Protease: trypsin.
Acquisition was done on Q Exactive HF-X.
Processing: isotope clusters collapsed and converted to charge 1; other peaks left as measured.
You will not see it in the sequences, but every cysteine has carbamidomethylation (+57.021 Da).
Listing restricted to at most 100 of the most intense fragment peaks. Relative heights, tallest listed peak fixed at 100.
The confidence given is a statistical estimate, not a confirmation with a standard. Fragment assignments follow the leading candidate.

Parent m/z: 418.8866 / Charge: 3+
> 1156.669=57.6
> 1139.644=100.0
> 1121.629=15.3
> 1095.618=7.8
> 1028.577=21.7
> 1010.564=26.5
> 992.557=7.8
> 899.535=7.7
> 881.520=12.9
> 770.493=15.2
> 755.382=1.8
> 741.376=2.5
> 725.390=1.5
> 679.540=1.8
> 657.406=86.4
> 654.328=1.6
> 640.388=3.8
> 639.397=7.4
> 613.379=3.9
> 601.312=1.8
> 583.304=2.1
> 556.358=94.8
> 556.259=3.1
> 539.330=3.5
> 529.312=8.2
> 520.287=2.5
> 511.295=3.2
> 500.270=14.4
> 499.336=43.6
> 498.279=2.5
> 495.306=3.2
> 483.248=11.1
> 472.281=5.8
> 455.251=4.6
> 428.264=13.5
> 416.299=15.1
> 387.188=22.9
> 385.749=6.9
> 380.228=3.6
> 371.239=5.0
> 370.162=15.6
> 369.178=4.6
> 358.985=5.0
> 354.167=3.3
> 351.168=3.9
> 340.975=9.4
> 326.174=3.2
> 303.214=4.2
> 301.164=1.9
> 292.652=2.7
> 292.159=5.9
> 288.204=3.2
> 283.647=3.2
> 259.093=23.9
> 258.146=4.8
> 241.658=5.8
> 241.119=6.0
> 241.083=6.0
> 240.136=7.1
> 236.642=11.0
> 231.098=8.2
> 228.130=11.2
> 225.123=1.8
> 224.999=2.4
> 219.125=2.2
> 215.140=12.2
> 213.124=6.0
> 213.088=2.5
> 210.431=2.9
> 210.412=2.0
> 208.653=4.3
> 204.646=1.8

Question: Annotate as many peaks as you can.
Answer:
208.653  y3++
215.140  IT internal
231.098  EE-CO internal
240.136  b2-H2O
241.083  EE-H2O internal
241.119  b2-NH3
258.146  b2
259.093  EE internal
292.159  b5-H2O++
292.652  b5-NH3++
301.164  b5++
303.214  y2
369.178  b3-H2O
370.162  b3-NH3
385.749  y7-H3PO4++
387.188  b3
416.299  y3
483.248  b4-NH3
499.336  y4-H3PO4
500.270  b4
556.358  y5-H3PO4
583.304  b5-H2O
654.328  y5
657.406  y6-H3PO4
741.376  b7-H3PO4
755.382  y6
770.493  y7-H3PO4
899.535  y8-H3PO4
1010.564  b9-H3PO4
1028.577  y9-H3PO4

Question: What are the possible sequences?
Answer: KEEITGT[+79.9663]LRK 99%